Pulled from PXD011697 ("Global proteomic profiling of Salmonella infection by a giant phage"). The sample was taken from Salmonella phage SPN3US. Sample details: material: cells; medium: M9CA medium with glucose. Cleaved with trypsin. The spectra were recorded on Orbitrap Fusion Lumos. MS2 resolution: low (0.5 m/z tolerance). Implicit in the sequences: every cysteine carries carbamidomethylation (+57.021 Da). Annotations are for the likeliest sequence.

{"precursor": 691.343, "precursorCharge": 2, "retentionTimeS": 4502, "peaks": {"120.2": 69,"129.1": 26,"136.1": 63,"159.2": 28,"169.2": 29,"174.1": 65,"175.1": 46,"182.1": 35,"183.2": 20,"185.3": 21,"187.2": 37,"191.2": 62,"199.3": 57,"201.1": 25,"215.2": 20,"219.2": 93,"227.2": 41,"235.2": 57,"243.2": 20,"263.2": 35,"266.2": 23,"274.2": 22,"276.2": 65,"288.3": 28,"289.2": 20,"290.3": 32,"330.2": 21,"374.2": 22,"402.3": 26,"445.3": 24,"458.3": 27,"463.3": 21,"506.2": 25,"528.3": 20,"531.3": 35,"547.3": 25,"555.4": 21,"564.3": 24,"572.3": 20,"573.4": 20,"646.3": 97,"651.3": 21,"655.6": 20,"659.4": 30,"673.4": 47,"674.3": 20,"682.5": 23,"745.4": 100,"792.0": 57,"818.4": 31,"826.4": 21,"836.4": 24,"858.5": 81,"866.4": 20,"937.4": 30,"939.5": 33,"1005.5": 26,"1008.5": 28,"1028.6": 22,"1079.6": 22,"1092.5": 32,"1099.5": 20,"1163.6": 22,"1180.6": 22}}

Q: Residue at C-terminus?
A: Arginine (R)

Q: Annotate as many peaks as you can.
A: y_2+ +NR (289.2), y_3+ +I (402.3), y_4+ +E (531.3), y_5+ +D (646.3), y_6+ +V (745.4), y_7+ +L (858.5), y_8+ +M[Oxidation] (1005.5), y_9+ +S (1092.5), y_10+ +A (1163.6), b_2+ +AF (219.2), b_3+ +A (290.3), b_2-H2O+ (201.1), b_5-H2O+ (506.2), a_2+ (191.2), p-H2O++ (682.5), imm F (120.2)

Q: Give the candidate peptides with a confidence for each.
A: AFASM[Oxidation]LVDEINR - confident

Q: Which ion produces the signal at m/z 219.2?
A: The annotation at m/z 219.2 is b_2+, which stands for the first 2 residues (AF), charge 1+.

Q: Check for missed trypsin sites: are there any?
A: Zero.